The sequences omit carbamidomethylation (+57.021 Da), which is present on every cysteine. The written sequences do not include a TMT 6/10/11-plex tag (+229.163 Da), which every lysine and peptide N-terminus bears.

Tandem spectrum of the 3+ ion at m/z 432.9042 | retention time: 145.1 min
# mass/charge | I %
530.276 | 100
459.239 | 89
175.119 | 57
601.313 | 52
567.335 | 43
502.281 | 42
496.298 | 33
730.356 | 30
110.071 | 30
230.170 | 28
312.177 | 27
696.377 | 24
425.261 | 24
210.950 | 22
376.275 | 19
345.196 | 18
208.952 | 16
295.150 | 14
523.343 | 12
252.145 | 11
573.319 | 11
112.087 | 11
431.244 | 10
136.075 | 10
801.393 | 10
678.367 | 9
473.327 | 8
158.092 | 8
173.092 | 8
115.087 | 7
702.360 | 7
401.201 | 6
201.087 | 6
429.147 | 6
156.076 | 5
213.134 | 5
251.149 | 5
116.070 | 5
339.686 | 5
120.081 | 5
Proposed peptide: DNAAEAALHR - 0.90
Formula: C51[13C]4H90N17[15N]O18 | Monoisotopic mass: 1295.6785 Da | From protein: Uncharacterized protein (CHLRE_04g217908v5, A0A2K3DTD6) | Taxon: Chlamydomonas reinhardtii | Order not fixed by the main ion series: none
Ions assigned: b3 = 530.276; b2 = 459.239; y1 = 175.119; b4 = 601.313; y5 = 567.335; a3 = 502.281; y4 = 496.298; b5 = 730.356; imm. H = 110.071; cleaved tag = 230.170; y2 = 312.177; y6 = 696.377; y3 = 425.261; b1 = 345.196; y2-NH3 = 295.150; a4 = 573.319; imm. R-NH3 = 112.087; a2 = 431.244; b6 = 801.393; y6-H2O = 678.367; y1-NH3 = 158.092; int. AE-CO = 173.092; a5 = 702.360; int. AE = 201.087; y3²⁺ = 213.134; int. LH = 251.149; y6-H2O²⁺ = 339.686

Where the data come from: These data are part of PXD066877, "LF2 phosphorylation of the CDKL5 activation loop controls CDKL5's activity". Sample: Chlamydomonas reinhardtii. Experimental condition: method: TMT 6-plex, Q Exactive Plus. The peptides result from digestion with trypsin. Fragmentation = HCD.